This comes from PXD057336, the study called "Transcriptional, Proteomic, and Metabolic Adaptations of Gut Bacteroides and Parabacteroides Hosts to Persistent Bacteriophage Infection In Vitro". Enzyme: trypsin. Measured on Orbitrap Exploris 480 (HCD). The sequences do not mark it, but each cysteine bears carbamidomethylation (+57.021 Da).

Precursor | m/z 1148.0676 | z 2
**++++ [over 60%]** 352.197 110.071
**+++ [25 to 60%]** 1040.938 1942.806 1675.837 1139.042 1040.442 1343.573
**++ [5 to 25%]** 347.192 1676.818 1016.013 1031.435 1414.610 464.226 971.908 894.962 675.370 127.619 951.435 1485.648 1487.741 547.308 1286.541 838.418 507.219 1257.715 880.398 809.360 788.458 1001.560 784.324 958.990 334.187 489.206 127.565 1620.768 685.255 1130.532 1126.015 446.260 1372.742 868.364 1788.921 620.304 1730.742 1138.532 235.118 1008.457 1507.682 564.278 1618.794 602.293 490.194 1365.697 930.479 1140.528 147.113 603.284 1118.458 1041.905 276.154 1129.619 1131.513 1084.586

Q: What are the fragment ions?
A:
y1 +K	147.113
y2 +E	276.154
y3 +A	347.192
y4 +V	446.260
y5 +T	547.308
y6 +Q	675.370
y7 +I	788.458
y9 +NV	1001.560
y11 +QK	1257.715
y12 +D	1372.742
y15 +GMD	1675.837
y15++	838.418
y16 +I	1788.921
y16++	894.962
y17++ +A	930.479
y18++ +G	958.990
y19++ +N	1016.013
b5	507.219
b6 +I	620.304
b14	1507.682
b15 +I	1620.768
b5-H2O	489.206
b5-NH3	490.194
b6-H2O	602.293

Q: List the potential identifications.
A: TYNGAIGMDDQKNVIQTVAEK, 99%
Further peaks fit a co-eluting peptide: TLHPDNMAAGPASYGMTDTMGR/2 at m/z 1147.50, with b3 352.197, y4 464.226, b5 564.278, b7 809.360, y8 868.364, b8 880.398, b9 951.435, b10 1008.457, y10 1118.458, y12 1286.541, y13 1343.573, y14 1414.610, y15 1485.648, y19 1942.806